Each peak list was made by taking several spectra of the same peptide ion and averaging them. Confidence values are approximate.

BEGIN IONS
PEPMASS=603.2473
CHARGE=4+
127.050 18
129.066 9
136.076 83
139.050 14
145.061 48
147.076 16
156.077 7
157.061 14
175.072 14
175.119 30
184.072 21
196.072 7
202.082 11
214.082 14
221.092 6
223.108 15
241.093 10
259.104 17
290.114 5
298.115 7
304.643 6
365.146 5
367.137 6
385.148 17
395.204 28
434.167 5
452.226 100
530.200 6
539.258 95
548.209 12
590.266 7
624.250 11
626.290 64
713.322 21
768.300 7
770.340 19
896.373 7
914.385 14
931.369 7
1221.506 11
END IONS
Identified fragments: 175.119 [y1+], 395.204 [y3+], 452.226 [y4+], 539.258 [y5+], 626.290 [y6+], 713.322 [y7+], 770.340 [y8+], 1221.506 [y13+], 145.061 [b2+], 202.082 [b3+], 259.104 [b4+], 304.643 [y6-H2O++], 127.050 [b2-H2O+], 184.072 [b3-H2O+], 241.093 [b4-H2O+], 298.115 [b5-H2O+], 385.148 [b6-H2O+], 548.209 [b7-H2O+], 768.300 [b20-H2O++], 147.076 [int SS-CO], 157.061 [int SS-H2O], 175.072 [int SS], 221.092 [int YG], 365.146 [int GGSY], 136.076 [imm Y]
Match: GSGGGSYGSGGGGGGHGSYGSGSSSGGYR
Chance of being right: 90%
Modified residues: none
Elemental formula: C95H136N34O41
Monoisotopic mass: 2408.9602 Da
Share of listed intensity explained: 84%
Protein match: Keratin, type II cytoskeletal 1 (KRT1, P04264)
Position in protein: 560-588
Protein's organism: Homo sapiens
Residues the ladder does not order: G1-S2, G5-H16, G17-S21, G27-Y28

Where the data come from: The sample was sourced from Homo sapiens. The fragmentation method was HCD.